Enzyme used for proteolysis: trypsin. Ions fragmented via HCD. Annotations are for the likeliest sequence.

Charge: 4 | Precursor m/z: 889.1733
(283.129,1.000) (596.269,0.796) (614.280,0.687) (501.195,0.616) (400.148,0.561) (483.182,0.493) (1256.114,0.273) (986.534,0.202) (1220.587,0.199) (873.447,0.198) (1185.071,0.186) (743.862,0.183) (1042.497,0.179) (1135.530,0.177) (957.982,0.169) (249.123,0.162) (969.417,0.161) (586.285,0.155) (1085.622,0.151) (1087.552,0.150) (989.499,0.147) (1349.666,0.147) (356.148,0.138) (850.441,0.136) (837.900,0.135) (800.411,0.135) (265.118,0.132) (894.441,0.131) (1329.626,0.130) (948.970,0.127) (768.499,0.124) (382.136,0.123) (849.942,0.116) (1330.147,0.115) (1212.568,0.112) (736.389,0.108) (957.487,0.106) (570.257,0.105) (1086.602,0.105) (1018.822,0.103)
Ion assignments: 249.123 int FT | 265.118 y2-H2O | 283.129 y2 | 356.148 int PEE | 382.136 b3-H2O | 400.148 b3 | 483.182 b4-H2O | 501.195 b4 | 586.285 a5 | 596.269 b5-H2O | 614.280 b5 | 743.862 b13++ | 800.411 b14++ | 849.942 b15++ | 850.441 b15++ 13C | 948.970 b17-NH3++ | 957.487 b17++ | 957.982 b17++ 13C | 969.417 b8 | 1349.666 b12
Best candidate: MMHTIPEEPVLAHIVSQMENESNQHVAAFTY, probability 0.90
Molecular formula: C155H237N41O49S3
Monoisotopic mass: 3552.6476 Da
Error: +4.6 ppm
Cleavages seen: 10 of 30
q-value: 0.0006
Measured neutral mass: 3552.664 Da
Order not fixed by the main ion series: M1-H3, P6-E8, P9-A12, S16-Q17, M18-F29, T30-Y31